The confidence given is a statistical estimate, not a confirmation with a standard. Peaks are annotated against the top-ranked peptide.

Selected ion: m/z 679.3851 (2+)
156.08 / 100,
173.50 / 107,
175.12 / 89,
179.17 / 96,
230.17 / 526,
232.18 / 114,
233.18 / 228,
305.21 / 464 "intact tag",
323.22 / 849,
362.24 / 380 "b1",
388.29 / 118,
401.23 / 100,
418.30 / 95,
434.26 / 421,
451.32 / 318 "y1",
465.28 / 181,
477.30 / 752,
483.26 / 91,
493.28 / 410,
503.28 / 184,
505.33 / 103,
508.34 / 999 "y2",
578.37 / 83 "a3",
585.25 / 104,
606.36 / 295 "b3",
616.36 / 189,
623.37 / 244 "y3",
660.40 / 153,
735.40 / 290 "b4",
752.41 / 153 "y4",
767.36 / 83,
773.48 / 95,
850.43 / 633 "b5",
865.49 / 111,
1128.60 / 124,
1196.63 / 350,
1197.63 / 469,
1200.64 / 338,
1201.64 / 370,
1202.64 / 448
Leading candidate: (tmtpro)-GIMEDGK(tmtpro)
Confidence in the match: 45%
Could also be: (tmtpro)-GIEMDGK(tmtpro) (30%)

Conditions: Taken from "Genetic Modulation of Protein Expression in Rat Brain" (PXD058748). The biological material was derived from Rattus norvegicus. Experimental condition: material: whole brain. The digest was prepared with trypsin. Note that the data were acquired on Orbitrap Fusion with HCD fragmentation.